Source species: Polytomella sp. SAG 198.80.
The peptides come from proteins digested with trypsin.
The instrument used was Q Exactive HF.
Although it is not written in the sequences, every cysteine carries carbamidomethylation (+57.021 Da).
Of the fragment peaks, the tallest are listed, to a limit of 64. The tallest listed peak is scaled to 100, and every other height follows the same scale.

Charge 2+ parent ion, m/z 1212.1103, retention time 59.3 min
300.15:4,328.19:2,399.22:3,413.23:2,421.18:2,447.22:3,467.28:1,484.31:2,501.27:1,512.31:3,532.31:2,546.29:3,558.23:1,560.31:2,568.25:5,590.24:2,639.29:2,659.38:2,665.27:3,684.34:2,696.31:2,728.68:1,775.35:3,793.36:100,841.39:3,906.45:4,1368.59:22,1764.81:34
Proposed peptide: VLDALFPSVLGGTCSIPGAFGCGK
Confidence in the match: probable, 90%
Modified residues: only the fixed ones; Formula: C108H171N27O32S2; Precursor mass error: +1.5 ppm; From protein: H(+)-transporting two-sector ATPase (PPAR00522_LOCUS7494, A0A6U0VAK8)
Ion assignments: 421.18 -> y4 | 568.25 -> y5 | 639.29 -> y6 | 696.31 -> y7 | 793.36 -> y8 | 906.45 -> y9 | 1368.59 -> y14 | 1764.81 -> y18 | 328.19 -> b3 | 399.22 -> b4 | 512.31 -> b5 | 659.38 -> b6 | 484.31 -> a5 | 300.15 -> int(LDA) | 447.22 -> int(DALF) | 590.24 -> int(PGAFGC)